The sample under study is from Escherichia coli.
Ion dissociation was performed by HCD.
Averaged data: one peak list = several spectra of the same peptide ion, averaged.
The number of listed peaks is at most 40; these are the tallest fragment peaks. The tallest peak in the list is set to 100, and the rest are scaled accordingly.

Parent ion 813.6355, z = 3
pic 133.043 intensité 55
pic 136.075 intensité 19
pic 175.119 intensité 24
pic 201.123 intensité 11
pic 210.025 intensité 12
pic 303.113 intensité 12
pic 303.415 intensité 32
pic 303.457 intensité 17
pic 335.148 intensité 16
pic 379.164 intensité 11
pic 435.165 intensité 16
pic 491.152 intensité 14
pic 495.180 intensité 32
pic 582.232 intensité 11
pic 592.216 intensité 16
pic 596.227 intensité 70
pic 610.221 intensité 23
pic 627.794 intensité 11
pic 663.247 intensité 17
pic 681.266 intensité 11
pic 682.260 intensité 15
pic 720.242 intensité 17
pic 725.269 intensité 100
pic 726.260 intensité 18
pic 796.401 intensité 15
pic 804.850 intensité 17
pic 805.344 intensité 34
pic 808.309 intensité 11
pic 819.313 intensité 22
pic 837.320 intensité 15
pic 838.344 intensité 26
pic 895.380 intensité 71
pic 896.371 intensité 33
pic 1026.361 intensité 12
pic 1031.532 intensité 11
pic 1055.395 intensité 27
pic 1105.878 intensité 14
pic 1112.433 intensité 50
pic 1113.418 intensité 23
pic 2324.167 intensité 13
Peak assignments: imm(C(cam)) at 133.043 | y1 at 175.119 | y2 at 335.148 | internal C[Carbamidomethyl]SDQ at 491.152 | y3 at 495.180 | y4 at 596.227 | b7-H2O at 720.242 | y5 at 725.269 | y5 13C at 726.260 | b8-H2O at 819.313 | b8 at 837.320 | y6 at 838.344 | y7 at 895.380 | y7 13C at 896.371 | y8 at 1055.395 | y9 at 1112.433 | y9 13C at 1113.418
Call: VSSC[Carbamidomethyl]C[Carbamidomethyl]GSVC[Carbamidomethyl]SDQGC[Carbamidomethyl]GLETC[Carbamidomethyl]C[Carbamidomethyl]R
Reliability: high
Close rivals: nothing close
Modifications: carbamidomethylation on C4, carbamidomethylation on C5, carbamidomethylation on C9, carbamidomethylation on C14, carbamidomethylation on C19 and carbamidomethylation on C20
Chemical formula: C88H147N31O38S6
Bond coverage: 10 of 20
Order not shown by the fragments: V1-V8, C9-Q12